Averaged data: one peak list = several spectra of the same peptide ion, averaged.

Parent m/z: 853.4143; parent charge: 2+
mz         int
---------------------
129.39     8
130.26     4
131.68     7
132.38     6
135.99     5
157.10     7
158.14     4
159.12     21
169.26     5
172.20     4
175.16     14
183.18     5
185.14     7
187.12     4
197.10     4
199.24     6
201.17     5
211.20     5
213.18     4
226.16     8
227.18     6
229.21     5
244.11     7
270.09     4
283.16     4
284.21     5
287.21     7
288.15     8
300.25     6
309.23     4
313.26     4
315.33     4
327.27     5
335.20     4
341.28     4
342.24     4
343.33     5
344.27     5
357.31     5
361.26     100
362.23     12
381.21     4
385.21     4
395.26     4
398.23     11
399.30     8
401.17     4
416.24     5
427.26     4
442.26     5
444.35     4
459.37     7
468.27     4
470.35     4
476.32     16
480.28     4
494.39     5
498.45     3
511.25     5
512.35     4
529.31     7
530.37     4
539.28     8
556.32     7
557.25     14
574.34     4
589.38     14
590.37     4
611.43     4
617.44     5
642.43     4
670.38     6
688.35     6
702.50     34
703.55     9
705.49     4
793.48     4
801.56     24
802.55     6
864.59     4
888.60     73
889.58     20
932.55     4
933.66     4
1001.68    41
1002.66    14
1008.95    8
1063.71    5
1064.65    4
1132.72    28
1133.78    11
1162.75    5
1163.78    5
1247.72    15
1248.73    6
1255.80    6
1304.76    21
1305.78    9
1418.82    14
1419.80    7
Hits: {"SAENGDMLSVLLDWR": "99%"}
Chemical formula: C73H116N20O25S
Calculated monoisotopic mass: 1704.8141 Da
Labelled peaks: 175.16 (y1); 288.15 (b3); 343.33 (y2-H2O); 361.26 (y2); 362.23 (y2 isotope); 385.21 (b4-NH3); 442.26 (b5-NH3); 476.32 (y3); 556.32 (b6-H2O); 557.25 (b6-NH3); 574.34 (b6); 589.38 (y4); 590.37 (y4 isotope); 688.35 (b7-NH3); 702.50 (y5); 703.55 (y5 isotope); 801.56 (y6); 802.55 (y6 isotope); 888.60 (y7); 889.58 (y7 isotope); 1001.68 (y8); 1002.66 (y8 isotope); 1132.72 (y9); 1133.78 (y9 isotope); 1247.72 (y10); 1248.73 (y10 isotope); 1304.76 (y11); 1305.78 (y11 isotope); 1418.82 (y12); 1419.80 (y12 isotope)

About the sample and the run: The specimen is from Zea mays. MS2 fragmentation method: HCD. MS2 resolution: low (0.5 m/z tolerance).